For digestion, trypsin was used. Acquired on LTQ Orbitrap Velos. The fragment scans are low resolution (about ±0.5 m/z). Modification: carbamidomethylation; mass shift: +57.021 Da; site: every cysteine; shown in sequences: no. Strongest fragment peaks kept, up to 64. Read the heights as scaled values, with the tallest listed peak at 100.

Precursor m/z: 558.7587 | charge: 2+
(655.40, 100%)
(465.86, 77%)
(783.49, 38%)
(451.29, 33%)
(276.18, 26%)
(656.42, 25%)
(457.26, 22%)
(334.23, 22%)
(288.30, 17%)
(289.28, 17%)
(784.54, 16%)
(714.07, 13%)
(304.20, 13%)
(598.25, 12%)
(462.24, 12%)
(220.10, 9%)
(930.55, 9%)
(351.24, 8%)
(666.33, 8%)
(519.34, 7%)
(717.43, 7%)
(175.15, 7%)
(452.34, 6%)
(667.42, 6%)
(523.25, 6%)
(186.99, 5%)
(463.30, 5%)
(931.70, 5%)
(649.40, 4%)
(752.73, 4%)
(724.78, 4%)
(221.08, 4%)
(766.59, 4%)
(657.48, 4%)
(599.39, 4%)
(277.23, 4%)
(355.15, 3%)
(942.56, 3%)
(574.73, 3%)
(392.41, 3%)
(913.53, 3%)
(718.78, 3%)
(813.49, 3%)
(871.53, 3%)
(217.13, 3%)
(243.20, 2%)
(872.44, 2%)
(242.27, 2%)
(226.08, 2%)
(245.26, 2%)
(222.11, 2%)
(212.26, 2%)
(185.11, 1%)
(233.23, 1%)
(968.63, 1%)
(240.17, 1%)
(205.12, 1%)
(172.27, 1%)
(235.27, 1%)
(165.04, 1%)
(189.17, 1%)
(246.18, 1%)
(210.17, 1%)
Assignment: DAFQGFFER (99%)
Modifications: none; Mass error: -0.7 ppm; Cleavages seen: 7 of 8; Measured neutral mass: 1115.503 Da; Residues whose order the peaks leave open: D1-A2
Annotated peaks: y1 175.15; b2 186.99; y2 304.20; b3 334.23; y6^2 392.41; y3 451.29; y3 isotope 452.34; b4 462.24; b4 isotope 463.30; y7^2 465.86; b5 519.34; y4 598.25; y4 isotope 599.39; b6-17 649.40; y5 655.40; y5 isotope 656.42; b6 666.33; y6 783.49; y6 isotope 784.54; b7 813.49; y7-17 913.53; y7 930.55; y7 isotope 931.70; b8 942.56